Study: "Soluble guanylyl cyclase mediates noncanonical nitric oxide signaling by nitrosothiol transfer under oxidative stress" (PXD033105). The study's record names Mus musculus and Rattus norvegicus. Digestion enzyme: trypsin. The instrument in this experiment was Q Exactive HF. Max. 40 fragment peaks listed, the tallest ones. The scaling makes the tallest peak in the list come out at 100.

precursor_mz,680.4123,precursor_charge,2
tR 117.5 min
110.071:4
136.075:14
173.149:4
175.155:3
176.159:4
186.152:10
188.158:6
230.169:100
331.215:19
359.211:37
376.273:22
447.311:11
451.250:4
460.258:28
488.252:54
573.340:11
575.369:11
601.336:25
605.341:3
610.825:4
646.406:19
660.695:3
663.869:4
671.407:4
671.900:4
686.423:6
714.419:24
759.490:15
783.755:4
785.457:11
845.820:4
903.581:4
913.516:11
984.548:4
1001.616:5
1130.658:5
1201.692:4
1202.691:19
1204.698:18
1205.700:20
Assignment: (+229.16)-EEILAQAK(+229.16) (very strong)
PTMs: a TMT 6/10/11-plex tag on the N-terminus and a TMT 6/10/11-plex tag on K8
Matched intensity: 75%
Bonds covered: 7 of 7
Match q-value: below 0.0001
Measured neutral mass: 1358.810 Da
Peak identities:
whole tag 230.169
a1 331.215
b1 359.211
y1 376.273
y2 447.311
a2 460.258
b2 488.252
a3 573.340
y3 575.369
b3 601.336
y4 646.406
parent-H2O²⁺ 671.407
parent-NH3²⁺ 671.900
a4 686.423
b4 714.419
y5 759.490
b5 785.457
b6 913.516
b7 984.548
y7 1001.616